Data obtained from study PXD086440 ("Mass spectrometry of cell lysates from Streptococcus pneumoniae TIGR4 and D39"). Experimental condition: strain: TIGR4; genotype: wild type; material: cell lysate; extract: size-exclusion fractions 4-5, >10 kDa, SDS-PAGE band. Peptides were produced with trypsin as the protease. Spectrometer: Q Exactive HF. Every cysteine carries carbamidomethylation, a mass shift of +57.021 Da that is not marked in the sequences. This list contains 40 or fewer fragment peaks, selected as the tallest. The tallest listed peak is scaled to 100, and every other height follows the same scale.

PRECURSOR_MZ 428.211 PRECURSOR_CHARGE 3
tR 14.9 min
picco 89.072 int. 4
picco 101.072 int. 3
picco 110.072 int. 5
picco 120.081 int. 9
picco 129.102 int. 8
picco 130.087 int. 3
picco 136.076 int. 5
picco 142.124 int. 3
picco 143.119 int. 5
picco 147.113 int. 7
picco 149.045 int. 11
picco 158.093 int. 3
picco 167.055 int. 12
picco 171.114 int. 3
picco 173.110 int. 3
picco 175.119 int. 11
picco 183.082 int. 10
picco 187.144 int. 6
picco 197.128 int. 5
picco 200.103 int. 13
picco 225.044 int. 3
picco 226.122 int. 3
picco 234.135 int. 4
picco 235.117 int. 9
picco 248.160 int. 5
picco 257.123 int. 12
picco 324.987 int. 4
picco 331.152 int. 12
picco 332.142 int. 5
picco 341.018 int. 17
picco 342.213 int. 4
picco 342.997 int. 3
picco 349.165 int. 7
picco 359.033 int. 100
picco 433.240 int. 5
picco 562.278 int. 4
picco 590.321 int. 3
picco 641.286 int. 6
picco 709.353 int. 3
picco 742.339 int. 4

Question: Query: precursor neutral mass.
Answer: The m/z less the proton mass (1.00728), all multiplied by 3, is 1281.611 Da.

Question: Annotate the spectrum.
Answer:
  147.113 y1
  248.160 y2
  433.240 y4
  562.278 y5
  709.353 y6
  235.117 b2
  349.165 b3
  129.102 y1-H2O
  130.087 y1-NH3
  331.152 b3-H2O
  101.072 immonium Q
  110.072 immonium H
  120.081 immonium F

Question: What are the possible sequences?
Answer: HPNPQFEGQTK
Match probability: 0.99

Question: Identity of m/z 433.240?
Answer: Identity of m/z 433.240: y4 - the last 4 residues (GQTK), charge 1+.